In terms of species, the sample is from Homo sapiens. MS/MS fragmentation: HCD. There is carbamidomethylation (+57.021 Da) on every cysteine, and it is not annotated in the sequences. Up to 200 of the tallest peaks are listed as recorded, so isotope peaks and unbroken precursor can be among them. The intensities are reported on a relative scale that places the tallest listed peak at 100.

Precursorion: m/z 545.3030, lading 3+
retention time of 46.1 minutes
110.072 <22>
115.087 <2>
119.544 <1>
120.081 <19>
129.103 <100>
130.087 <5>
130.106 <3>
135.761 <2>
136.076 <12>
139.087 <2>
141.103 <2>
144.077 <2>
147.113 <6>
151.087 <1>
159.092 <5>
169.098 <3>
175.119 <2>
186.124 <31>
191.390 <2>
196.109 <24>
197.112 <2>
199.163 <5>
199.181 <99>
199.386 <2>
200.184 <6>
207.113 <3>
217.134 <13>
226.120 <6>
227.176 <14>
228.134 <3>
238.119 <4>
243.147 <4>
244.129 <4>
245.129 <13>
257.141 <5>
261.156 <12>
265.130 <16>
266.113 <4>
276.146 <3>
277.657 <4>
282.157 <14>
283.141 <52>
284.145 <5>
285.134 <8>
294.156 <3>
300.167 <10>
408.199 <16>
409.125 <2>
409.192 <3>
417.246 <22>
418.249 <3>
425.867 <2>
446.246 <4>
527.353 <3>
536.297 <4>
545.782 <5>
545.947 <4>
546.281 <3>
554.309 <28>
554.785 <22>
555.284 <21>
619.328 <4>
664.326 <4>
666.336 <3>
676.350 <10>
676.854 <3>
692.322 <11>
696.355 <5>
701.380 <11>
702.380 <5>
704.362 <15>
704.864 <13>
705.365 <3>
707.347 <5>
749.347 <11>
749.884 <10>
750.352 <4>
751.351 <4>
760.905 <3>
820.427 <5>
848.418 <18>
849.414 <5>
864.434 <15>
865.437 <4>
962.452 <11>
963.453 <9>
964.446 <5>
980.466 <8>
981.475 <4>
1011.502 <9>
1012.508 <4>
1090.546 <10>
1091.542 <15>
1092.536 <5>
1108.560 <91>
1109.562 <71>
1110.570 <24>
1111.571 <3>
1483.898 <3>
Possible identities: {"LINGKPFYFHGVNK": 0.99}
Calculated mass: 1632.8776 Da
Mass error: +5.8 ppm
Precursor neutral mass: 1632.887 Da
Labelled peaks:
imm(H)	110.072
imm(F)	120.081
y1-H2O	129.103
y1-NH3	130.087
y1-H2O M+1	130.106
imm(Y)	136.076
y1	147.113
int GK	186.124
a2	199.181
a2 M+1	200.184
int PF-CO	217.134
b2	227.176
int IN	228.134
y2-H2O	243.147
y2-NH3	244.129
int PF	245.129
int FH-CO	257.141
y2	261.156
y5²⁺	277.657
int FH	285.134
int HGV	294.156
int NGK	300.167
int HGVN	408.199
y4	417.246
y4 M+1	418.249
y5	554.309
y9²⁺	554.785
y9²⁺ M+1	555.284
int PFYFH	692.322
y6	701.380
y6 M+1	702.380
y12²⁺	704.362
y12²⁺ M+1	704.864
y12²⁺ M+2	705.365
y13²⁺	760.905
y7	864.434
y7 M+1	865.437
y8	1011.502
y8 M+1	1012.508
y9-NH3	1091.542
y9-NH3 M+1	1092.536
y9	1108.560
y9 M+1	1109.562
y9 M+2	1110.570
y9 M+3	1111.571